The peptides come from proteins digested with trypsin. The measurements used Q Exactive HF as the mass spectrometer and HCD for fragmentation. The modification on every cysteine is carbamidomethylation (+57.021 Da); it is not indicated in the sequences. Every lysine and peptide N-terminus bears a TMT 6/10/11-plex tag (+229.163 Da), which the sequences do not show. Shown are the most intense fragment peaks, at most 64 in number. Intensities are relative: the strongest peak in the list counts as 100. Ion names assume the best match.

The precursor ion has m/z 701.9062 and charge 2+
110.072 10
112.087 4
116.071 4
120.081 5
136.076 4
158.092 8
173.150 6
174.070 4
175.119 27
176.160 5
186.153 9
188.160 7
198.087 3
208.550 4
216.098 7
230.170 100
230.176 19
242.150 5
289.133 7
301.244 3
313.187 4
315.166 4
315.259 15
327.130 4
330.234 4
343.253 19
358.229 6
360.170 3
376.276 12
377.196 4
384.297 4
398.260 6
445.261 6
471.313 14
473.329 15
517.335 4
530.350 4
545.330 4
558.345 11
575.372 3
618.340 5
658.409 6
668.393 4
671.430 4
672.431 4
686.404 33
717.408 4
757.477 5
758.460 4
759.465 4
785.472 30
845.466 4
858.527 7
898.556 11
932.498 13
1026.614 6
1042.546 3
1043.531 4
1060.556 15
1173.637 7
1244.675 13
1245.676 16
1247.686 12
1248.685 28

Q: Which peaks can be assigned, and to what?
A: [(175.119, "y1"), (377.196, "y3"), (618.340, "y5"), (717.408, "y6"), (845.466, "y7"), (932.498, "y8"), (1060.556, "y9"), (343.253, "b1"), (471.313, "b2"), (558.345, "b3"), (686.404, "b4"), (785.472, "b5"), (898.556, "b6"), (1026.614, "b7"), (158.092, "y1-NH3"), (289.133, "y2-NH3"), (360.170, "y3-NH3"), (1042.546, "y9-H2O"), (1043.531, "y9-NH3"), (668.393, "b4-H2O"), (315.259, "a1"), (530.350, "a3"), (658.409, "a4"), (757.477, "a5"), (313.187, "internal LQA"), (315.166, "internal SQV"), (112.087, "imm. R-NH3"), (230.170, "cleaved tag")]

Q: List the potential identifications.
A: LQSQVLQAMR
Match probability: 0.99
Competing matches: none

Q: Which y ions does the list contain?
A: y1, y3, y5, y6, y7, y8 and y9.

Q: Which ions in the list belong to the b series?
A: b1, b2, b3, b4, b5, b6 and b7.

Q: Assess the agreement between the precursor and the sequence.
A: The theoretical m/z is 701.9055, which gives an error of +1.0 ppm.

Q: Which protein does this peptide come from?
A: NADH dehydrogenase [ubiquinone] 1 alpha subcomplex assembly factor 3 (NDUFAF3, Q9BU61), residues 126 to 135.